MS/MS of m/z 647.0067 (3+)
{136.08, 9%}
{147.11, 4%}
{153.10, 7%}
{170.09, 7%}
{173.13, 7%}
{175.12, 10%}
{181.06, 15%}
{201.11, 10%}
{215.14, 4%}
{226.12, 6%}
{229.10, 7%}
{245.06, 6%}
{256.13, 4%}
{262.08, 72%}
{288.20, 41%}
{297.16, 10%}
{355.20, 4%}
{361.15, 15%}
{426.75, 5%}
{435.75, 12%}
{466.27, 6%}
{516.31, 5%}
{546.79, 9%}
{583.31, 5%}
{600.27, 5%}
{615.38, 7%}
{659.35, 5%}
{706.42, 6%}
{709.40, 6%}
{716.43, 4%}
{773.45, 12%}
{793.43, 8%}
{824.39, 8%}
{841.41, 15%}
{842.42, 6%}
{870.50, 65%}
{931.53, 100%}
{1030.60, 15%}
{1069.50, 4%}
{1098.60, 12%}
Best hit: NDKNQIGAPMPGTVIDIR 0.99
Mods: none
Intensity explained: 40%
Cleavages seen: 9 of 17
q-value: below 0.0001
Measured neutral mass: 1937.998 Da
Order not fixed by the main ion series: N1-Q5, I6-A8, P9-M10, I15-D16
Peak annotations: 175.12 = y1; 288.20 = y2; 516.31 = y4; 615.38 = y5; 716.43 = y6; 773.45 = y7; 870.50 = y8; 435.75 = y8^2; 1098.60 = y10; 600.27 = b5; 841.41 = b8; 1069.50 = b10; 426.75 = y8-18^2; 824.39 = b8-17; 226.12 = int(GAP); 256.13 = int(PGT); 355.20 = int(PGTV); 583.31 = int(PGTVID)
Likely co-fragmented peptide: NM(+15.99)VPQFATVIR, charge 2, m/z 646.34; its peaks: 262.08 = b2; 361.15 = b3; 706.42 = y6; 931.53 = y8; 1030.60 = y9

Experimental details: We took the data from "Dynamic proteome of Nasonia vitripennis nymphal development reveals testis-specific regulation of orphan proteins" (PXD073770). Sample species: Nasonia vitripennis. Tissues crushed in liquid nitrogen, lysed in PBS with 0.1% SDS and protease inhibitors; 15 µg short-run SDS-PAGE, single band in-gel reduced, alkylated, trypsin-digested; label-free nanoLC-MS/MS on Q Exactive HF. enzyme=trypsin. Data were collected on Q Exactive HF.